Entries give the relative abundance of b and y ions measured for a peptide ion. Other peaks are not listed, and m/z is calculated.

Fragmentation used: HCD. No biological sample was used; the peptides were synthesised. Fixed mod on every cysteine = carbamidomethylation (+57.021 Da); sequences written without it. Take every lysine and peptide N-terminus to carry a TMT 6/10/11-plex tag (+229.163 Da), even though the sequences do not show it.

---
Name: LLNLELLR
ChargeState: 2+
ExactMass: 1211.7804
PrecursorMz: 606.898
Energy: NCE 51
Mz: [175.119, 288.203, 343.254, 401.287, 456.338, 530.330, 570.381, 643.414, 683.465, 757.457, 812.508, 870.541]
y: [829, 90, 589, 160, 420, 30, 999, 40, 240, 40, 180, 40]
assignment: ["y1", "y2", "b1", "y3", "b2", "y4", "b3", "y5", "b4", "y6", "b5", "y7"]

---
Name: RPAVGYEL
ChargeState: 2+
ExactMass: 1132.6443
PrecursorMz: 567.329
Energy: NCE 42
Mz: [132.102, 261.145, 327.218, 355.729, 386.271, 424.208, 437.261, 483.324, 501.782, 554.361, 653.430, 710.451, 748.388, 873.514, 1002.557]
y: [579, 68, 125, 999, 568, 11, 511, 34, 465, 136, 79, 477, 57, 114, 45]
assignment: ["y1", "y2", "b4^2", "b5^2", "b1", "y3", "b6^2", "b2", "b7^2", "b3", "b4", "b5", "y7", "b6", "b7"]

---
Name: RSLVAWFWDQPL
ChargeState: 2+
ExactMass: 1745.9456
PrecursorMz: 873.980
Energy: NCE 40
Mz: [132.102, 229.155, 386.271, 471.790, 473.303, 545.324, 586.387, 638.364, 685.456, 695.877, 756.493, 942.572, 1089.641, 1390.747]
y: [140, 999, 110, 350, 80, 140, 100, 40, 170, 270, 320, 280, 160, 270]
assignment: ["y1", "y2", "b1", "b6^2", "b2", "b7^2", "b3", "b8^2", "b4", "b9^2", "b5", "b6", "b7", "b9"]